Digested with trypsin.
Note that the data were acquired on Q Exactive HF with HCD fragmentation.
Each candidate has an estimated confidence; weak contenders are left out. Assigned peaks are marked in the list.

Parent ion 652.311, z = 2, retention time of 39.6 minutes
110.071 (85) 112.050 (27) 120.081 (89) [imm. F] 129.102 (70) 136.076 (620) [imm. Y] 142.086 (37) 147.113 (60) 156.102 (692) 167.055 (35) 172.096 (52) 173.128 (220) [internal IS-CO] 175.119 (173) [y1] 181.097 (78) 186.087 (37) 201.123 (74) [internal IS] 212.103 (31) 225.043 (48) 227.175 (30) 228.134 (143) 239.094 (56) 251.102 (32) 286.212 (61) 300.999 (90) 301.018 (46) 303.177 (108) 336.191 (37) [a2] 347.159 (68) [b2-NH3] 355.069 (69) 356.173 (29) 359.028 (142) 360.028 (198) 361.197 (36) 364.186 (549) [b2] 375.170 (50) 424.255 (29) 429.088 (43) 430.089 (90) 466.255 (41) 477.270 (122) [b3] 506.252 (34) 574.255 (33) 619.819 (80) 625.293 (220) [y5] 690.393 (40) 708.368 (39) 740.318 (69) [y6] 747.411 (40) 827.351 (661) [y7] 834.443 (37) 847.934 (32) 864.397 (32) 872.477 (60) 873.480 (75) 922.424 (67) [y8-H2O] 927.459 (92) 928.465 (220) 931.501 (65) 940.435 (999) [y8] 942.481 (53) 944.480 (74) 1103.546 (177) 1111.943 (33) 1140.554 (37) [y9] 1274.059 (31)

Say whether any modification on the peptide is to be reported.
Yes, it has lactylation on K2.

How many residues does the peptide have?
The peptide has 10 residues.

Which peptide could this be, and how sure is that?
YK[+72.0211]ISDTSFDR
How sure: 90%
Lower-ranked matches: -